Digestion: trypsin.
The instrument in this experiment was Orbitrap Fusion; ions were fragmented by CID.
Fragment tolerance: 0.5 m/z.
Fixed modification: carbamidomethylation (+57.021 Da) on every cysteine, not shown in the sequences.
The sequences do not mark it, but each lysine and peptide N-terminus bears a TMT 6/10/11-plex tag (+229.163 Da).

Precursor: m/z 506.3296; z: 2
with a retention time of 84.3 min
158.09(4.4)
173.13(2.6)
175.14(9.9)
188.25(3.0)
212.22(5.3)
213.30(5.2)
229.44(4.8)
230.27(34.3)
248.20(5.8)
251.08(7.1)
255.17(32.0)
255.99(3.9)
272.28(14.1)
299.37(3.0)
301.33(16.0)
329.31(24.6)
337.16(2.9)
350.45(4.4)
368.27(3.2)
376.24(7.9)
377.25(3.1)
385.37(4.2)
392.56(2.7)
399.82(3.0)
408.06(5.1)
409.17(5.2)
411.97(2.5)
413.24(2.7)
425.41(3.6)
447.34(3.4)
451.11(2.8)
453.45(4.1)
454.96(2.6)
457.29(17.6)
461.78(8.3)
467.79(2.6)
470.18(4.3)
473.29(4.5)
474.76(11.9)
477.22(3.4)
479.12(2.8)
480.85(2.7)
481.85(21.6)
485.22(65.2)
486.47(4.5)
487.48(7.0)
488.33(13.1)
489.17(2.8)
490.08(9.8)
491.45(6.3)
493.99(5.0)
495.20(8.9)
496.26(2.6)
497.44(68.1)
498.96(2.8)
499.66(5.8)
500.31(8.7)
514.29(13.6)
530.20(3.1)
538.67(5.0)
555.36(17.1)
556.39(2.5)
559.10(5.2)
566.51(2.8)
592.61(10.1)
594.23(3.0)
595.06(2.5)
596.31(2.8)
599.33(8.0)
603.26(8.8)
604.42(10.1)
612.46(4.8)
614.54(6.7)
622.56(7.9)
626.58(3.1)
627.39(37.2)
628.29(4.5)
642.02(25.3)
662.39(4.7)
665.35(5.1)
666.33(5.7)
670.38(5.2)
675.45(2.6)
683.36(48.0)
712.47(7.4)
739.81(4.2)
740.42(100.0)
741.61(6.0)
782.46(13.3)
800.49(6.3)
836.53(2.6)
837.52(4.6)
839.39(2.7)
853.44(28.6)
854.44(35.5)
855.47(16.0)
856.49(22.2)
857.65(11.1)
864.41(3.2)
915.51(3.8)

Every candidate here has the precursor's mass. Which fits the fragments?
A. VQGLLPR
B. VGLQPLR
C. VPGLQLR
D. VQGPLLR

Answer A: VQGLLPR.

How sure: 0.99
Annotated peaks: y1-NH3 at 158.09, y1 at 175.14, y2-NH3 at 255.17, y2 at 272.28, a1 at 301.33, b1 at 329.31, y3 at 385.37, b2 at 457.29, parent-H2O^2+ at 497.44, b3 at 514.29, y5 at 555.36, y5 13C at 556.39, b4 at 627.39, b4 13C at 628.29, y6 at 683.36, b5 at 740.42, b5 13C at 741.61, b6 at 837.52